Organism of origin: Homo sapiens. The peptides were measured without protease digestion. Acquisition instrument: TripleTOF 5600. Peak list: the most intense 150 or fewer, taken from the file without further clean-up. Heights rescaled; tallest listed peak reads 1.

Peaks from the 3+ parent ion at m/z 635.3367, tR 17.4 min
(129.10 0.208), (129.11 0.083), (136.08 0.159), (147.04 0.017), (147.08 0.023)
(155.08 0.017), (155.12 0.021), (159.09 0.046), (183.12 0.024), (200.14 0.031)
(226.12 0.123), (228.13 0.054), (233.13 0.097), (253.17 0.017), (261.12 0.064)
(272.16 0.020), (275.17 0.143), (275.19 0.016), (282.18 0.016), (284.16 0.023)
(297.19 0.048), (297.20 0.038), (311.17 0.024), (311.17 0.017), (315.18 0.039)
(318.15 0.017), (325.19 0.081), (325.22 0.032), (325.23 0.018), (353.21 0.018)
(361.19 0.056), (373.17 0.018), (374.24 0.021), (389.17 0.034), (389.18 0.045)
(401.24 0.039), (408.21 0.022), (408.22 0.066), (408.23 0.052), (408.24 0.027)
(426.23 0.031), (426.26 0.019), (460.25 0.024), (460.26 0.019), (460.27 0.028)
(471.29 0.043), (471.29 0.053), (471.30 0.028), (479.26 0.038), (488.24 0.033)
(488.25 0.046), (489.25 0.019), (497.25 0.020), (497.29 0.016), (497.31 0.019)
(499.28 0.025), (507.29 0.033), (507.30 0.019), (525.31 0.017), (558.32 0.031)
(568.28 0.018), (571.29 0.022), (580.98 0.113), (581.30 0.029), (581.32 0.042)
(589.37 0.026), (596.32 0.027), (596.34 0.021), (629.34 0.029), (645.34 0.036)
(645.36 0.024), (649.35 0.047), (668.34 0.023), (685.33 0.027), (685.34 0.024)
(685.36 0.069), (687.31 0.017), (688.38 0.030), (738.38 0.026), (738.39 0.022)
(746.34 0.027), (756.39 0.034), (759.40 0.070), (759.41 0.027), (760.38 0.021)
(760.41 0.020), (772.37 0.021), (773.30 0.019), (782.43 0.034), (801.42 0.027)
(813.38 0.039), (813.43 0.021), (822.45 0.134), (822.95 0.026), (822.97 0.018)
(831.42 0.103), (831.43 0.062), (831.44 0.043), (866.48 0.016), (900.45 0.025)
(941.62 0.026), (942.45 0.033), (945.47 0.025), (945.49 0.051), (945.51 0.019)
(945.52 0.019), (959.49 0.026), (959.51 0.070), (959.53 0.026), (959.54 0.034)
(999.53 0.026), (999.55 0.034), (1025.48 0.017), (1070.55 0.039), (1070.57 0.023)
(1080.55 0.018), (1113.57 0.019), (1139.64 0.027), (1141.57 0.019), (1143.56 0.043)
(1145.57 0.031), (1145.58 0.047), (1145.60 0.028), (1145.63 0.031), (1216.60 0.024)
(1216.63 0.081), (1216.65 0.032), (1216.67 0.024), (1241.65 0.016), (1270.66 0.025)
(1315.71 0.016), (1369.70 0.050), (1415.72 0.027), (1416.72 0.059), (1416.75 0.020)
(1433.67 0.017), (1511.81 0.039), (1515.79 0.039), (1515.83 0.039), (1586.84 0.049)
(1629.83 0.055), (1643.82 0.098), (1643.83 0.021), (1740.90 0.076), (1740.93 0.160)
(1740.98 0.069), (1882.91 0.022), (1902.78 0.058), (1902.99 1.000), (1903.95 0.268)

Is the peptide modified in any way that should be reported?
No reportable modification.

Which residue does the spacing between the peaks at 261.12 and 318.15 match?
Delta = 57.03; match: glycine (G) (residue mass 57.02).

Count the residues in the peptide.
Residues: 19.

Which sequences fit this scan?
YPGAVTVAWKADSSPVKAG
Reliability: 99%
Close rivals: nothing close

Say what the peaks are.
136.08 → imm Y
147.08 → y2
159.09 → imm W
226.12 → internal PGA
228.13 → internal GAV
261.12 → b2
275.17 → y3
284.16 → internal SPV
318.15 → b3
361.19 → a4
374.24 → y4
389.18 → b4
460.26 → a5
471.29 → y5
488.25 → b5
558.32 → y6
571.29 → b6-H2O
580.98 → y18+++
629.34 → prec-H2O+++
645.36 → y7
649.35 → y13-H2O++
688.38 → b7
759.40 → b8
760.38 → y8
760.41 → b8 iso1
813.43 → y17-H2O++
822.45 → y17++
822.95 → y17++ iso1
831.42 → y9
945.49 → b9
959.51 → y10
1145.60 → y11
1216.63 → y12
1241.65 → b12-H2O
1315.71 → y13
1415.72 → b14-H2O
1416.75 → y14
1515.83 → y15
1586.84 → y16
1629.83 → b16
1740.90 → b17-NH3
1740.93 → y18